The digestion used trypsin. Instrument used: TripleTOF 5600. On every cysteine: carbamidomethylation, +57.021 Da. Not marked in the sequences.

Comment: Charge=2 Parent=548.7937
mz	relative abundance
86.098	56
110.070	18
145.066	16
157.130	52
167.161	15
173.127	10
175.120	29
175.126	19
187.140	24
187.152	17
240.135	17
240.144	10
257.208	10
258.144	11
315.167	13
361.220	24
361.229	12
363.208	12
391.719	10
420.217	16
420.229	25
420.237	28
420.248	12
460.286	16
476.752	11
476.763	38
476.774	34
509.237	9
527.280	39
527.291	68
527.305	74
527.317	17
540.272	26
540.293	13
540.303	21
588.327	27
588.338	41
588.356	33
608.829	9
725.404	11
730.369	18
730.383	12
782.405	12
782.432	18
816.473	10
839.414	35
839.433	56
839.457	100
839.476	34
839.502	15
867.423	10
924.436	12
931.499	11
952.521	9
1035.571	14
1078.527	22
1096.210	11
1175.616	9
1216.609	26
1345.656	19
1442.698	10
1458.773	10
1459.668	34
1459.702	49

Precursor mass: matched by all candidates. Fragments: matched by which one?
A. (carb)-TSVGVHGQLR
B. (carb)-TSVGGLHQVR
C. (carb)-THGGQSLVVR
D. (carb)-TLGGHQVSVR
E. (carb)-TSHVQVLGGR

D: (carb)-TLGGHQVSVR. Matched b and y ions: 3 for A, 3 for B, 3 for C, 15 for D and 3 for E.

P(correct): 90%
Peak annotations: immonium L/I 86.098; immonium H 110.070; y1 175.120; b2-H2O 240.135; b2 258.144; b3 315.167; y3 361.220; y6^2+ 363.208; y7^2+ 391.719; y8^2+ 420.229; y4 460.286; y9^2+ 476.774; b5 509.237; parent-NH3^2+ 540.293; y5 588.338; y6 725.404; y7 782.432; y8 839.457; y9 952.521